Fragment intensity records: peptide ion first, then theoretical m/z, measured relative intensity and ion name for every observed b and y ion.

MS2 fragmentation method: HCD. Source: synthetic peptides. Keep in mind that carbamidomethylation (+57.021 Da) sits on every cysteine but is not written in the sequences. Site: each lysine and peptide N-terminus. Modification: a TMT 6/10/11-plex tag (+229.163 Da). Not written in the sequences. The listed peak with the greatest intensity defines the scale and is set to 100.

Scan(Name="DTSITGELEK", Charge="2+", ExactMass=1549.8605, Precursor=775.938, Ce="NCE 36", mzs=np.array([345.197, 376.276, 446.245, 505.318, 533.277, 618.402, 646.361, 747.409, 804.466, 905.514, 933.473, 1018.598, 1046.557, 1105.630, 1175.599, 1206.678]), intensities=np.array([65, 100, 36, 31, 58, 52, 56, 51, 57, 98, 67, 25, 33, 29, 35, 37]), ann=["b1", "y1", "b2", "y2", "b3", "y3", "b4", "b5", "y5", "y6", "b7", "y7", "b8", "y8", "b9", "y9"])

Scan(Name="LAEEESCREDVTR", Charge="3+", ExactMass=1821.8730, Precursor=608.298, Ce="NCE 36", mzs=np.array([175.119, 276.167, 343.254, 375.235, 414.291, 490.262, 511.738, 543.334, 576.259, 602.795, 619.305, 640.780, 667.316, 672.377, 705.302, 724.830, 740.820, 774.364, 801.419, 824.888, 888.451]), intensities=np.array([32, 4, 10, 49, 12, 11, 34, 27, 26, 7, 14, 15, 8, 35, 4, 100, 17, 18, 21, 25, 6]), ann=["y1", "y2", "b1", "y3", "b2", "y4", "y8²⁺", "b3", "y9²⁺", "b8²⁺", "y5", "y10²⁺", "b9²⁺", "b4", "y11²⁺", "b10²⁺", "y12²⁺", "b11²⁺", "b5", "b12²⁺", "b6"])

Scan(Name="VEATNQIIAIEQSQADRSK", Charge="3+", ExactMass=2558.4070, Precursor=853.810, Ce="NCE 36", mzs=np.array([310.208, 329.239, 376.276, 458.281, 463.308, 529.318, 574.815, 619.409, 630.366, 639.336, 695.878, 731.397, 744.409, 787.939, 805.473, 872.468, 908.510, 933.531, 965.531, 985.552, 1016.055, 1020.564, 1051.574, 1098.636, 1116.095, 1148.622, 1169.673, 1277.665, 1282.757, 1390.749, 1411.799, 1461.786, 1574.870]), intensities=np.array([100, 46, 15, 54, 23, 38, 38, 23, 31, 15, 15, 31, 31, 23, 8, 100, 8, 8, 15, 62, 23, 23, 23, 31, 38, 23, 31, 38, 8, 23, 8, 38, 23]), ann=["y3²⁺", "b1", "y1", "b2", "y2", "b3", "y8²⁺", "y3", "b4", "y9²⁺", "y10²⁺", "y11²⁺", "b5", "y12²⁺", "y5", "b6", "y14²⁺", "y6", "y15²⁺", "b7", "y16²⁺", "y7", "y17²⁺", "b8", "y18²⁺", "y8", "b9", "y9", "b10", "y10", "b11", "y11", "y12"])

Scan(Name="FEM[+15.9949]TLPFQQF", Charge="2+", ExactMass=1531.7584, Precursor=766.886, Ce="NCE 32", mzs=np.array([166.086, 294.145, 377.239, 422.203, 506.281, 653.317, 666.325, 754.364, 867.448, 964.501, 1111.570, 1239.628]), intensities=np.array([9, 8, 3, 3, 7, 8, 15, 48, 100, 3, 16, 12]), ann=["y1", "y2", "b1", "y3", "b2", "b3", "y5", "b4", "b5", "b6", "b7", "b8"])

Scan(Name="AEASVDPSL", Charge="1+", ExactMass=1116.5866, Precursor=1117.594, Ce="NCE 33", mzs=np.array([301.207, 316.187, 430.250, 431.214, 501.287, 588.319, 687.387, 802.414, 899.467, 986.499]), intensities=np.array([7, 5, 17, 1, 15, 28, 15, 100, 2, 3]), ann=["b1", "y3", "b2", "y4", "b3", "b4", "b5", "b6", "b7", "b8"])

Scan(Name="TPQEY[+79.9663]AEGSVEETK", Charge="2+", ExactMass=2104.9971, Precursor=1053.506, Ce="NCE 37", mzs=np.array([331.218, 376.276, 477.323, 556.329, 606.366, 685.372, 735.409, 834.477, 888.401, 921.509, 928.401, 978.531, 999.439, 1107.573, 1128.481, 1178.610, 1272.535, 1421.640, 1500.646, 1550.682, 1629.688, 1775.794]), intensities=np.array([100, 38, 39, 16, 27, 22, 29, 12, 11, 10, 9, 36, 5, 14, 6, 16, 2, 7, 2, 3, 3, 12]), ann=["b1", "y1", "y2", "b3", "y3", "b4", "y4", "y5", "y13²⁺", "y6", "b5", "y7", "b6", "y8", "b7", "y9", "b9", "y10", "b11", "y11", "b12", "y13"])

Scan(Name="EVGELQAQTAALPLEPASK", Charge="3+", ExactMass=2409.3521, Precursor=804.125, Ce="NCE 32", mzs=np.array([316.202, 359.213, 376.276, 463.308, 485.792, 534.345, 542.334, 631.398, 644.345, 757.429, 760.440, 873.524, 885.488, 956.525, 970.577, 1083.661, 1084.584, 1154.698, 1185.631, 1225.735, 1256.668, 1327.706, 1440.790]), intensities=np.array([5, 7, 19, 9, 14, 2, 2, 77, 19, 19, 14, 5, 35, 21, 100, 5, 9, 5, 2, 2, 5, 14, 9]), ann=["y4²⁺", "b1", "y1", "y2", "y7²⁺", "y3", "y8²⁺", "y4", "b4", "b5", "y5", "y6", "b6", "b7", "y7", "y8", "b8", "y9", "b9", "y10", "b10", "b11", "b12"])

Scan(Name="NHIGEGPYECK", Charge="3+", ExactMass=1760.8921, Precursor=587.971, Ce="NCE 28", mzs=np.array([241.140, 268.657, 297.682, 326.192, 333.178, 344.213, 376.276, 390.714, 414.710, 419.224, 463.236, 467.751, 481.272, 491.747, 536.306, 549.282, 556.268, 584.779, 594.356, 613.804, 641.321, 651.378, 665.349, 693.819, 780.420, 828.412, 837.442, 925.465, 982.487, 1097.558, 1111.529, 1168.551]), intensities=np.array([10, 7, 10, 16, 2, 6, 37, 34, 3, 63, 59, 34, 62, 33, 100, 39, 3, 10, 32, 44, 7, 11, 64, 6, 28, 22, 34, 12, 11, 1, 1, 4]), ann=["b2²⁺", "y2²⁺", "b3²⁺", "b4²⁺", "y3²⁺", "b1", "y1", "b5²⁺", "y4²⁺", "b6²⁺", "y5²⁺", "b7²⁺", "b2", "y6²⁺", "y2", "b8²⁺", "y7²⁺", "y8²⁺", "b3", "b9²⁺", "y9²⁺", "b4", "y3", "b10²⁺", "b5", "y4", "b6", "y5", "y6", "b8", "y7", "y8"])

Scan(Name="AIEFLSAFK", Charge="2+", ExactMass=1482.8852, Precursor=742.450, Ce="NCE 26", mzs=np.array([301.207, 376.276, 414.291, 523.344, 543.334, 594.381, 681.413, 690.402, 794.497, 803.486, 890.518, 941.566, 961.556, 1070.608, 1108.624, 1183.692]), intensities=np.array([70, 55, 76, 55, 81, 45, 100, 56, 49, 81, 37, 68, 36, 67, 26, 52]), ann=["b1", "y1", "b2", "y2", "b3", "y3", "y4", "b4", "y5", "b5", "b6", "y6", "b7", "y7", "b8", "y8"])

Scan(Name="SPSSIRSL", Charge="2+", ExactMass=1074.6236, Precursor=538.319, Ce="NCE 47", mzs=np.array([132.102, 219.134, 317.202, 375.235, 380.222, 414.255, 429.256, 472.772, 488.319, 501.287, 575.351, 588.319, 662.383, 701.403, 759.436]), intensities=np.array([19, 21, 95, 18, 2, 3, 16, 8, 7, 38, 6, 100, 8, 14, 28]), ann=["y1", "y2", "b1", "y3", "y7²⁺", "b2", "b6²⁺", "b7²⁺", "y4", "b3", "y5", "b4", "y6", "b5", "y7"])